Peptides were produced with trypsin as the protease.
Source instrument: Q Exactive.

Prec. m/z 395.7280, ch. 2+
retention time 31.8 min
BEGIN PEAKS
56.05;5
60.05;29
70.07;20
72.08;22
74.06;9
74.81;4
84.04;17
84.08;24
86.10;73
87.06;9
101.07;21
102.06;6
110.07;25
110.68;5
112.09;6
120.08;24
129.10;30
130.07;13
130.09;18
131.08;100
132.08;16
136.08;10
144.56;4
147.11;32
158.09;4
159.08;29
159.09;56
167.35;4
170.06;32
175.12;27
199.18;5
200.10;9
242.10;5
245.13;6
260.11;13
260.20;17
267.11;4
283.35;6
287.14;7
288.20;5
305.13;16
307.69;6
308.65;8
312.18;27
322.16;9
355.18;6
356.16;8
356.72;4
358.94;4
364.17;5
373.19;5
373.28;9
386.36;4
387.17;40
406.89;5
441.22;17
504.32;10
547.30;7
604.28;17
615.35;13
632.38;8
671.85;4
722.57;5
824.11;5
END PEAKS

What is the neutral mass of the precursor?
(m/z − 1.00728) × 2 = 789.441 Da.

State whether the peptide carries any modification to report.
No reportable modification.

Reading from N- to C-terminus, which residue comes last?
Lysine, i.e. K.

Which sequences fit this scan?
SAQMILK [secure]

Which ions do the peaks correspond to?
- a2, 131.08
- immonium L/I, 86.10
- y1, 147.11
- y1-H2O, 129.10
- b2, 159.08
- a1, 60.05
- immonium K-NH3, 84.08
- immonium Q, 101.07
- y1-NH3, 130.09
- immonium Q-NH3, 84.04
- y2, 260.20
- y5-NH3, 615.35
- y4, 504.32
- y3, 373.28
- y5, 632.38
- b3, 287.14
- internal QMI, 373.19